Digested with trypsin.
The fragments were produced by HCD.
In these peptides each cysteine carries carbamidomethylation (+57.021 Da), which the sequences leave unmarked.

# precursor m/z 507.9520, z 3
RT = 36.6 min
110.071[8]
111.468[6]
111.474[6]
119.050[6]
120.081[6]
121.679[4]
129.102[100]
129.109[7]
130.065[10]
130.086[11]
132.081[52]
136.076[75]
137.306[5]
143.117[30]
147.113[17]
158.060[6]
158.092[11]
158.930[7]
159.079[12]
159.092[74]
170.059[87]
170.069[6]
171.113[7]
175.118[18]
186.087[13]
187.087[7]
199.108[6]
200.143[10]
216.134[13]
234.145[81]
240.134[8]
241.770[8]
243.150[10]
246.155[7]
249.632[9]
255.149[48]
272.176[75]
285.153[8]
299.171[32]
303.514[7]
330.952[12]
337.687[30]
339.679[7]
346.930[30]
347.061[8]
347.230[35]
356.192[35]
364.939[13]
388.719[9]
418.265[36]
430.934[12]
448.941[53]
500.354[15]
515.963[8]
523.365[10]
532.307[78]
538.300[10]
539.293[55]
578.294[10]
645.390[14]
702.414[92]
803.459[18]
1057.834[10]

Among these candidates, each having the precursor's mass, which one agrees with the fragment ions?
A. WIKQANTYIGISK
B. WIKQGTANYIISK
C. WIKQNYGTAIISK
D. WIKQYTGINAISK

D fits best. Ion matches (b and y): 3 for A, 3 for B, 3 for C and 8 for D.

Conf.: confident
Assigned peaks: 147.113 (y1); 234.145 (y2); 347.230 (y3); 418.265 (y4); 532.307 (y5); 645.390 (y6); 702.414 (y7); 803.459 (y8); 129.102 (y1-H2O); 130.086 (y1-NH3); 216.134 (y2-H2O); 539.293 (b4-NH3); 272.176 (a2); 143.117 (int GI-CO); 158.092 (int NA-CO); 171.113 (int GI); 186.087 (int NA); 285.153 (int GIN); 299.171 (int INA); 356.192 (int GINA); 136.076 (Y immonium); 159.092 (W immonium)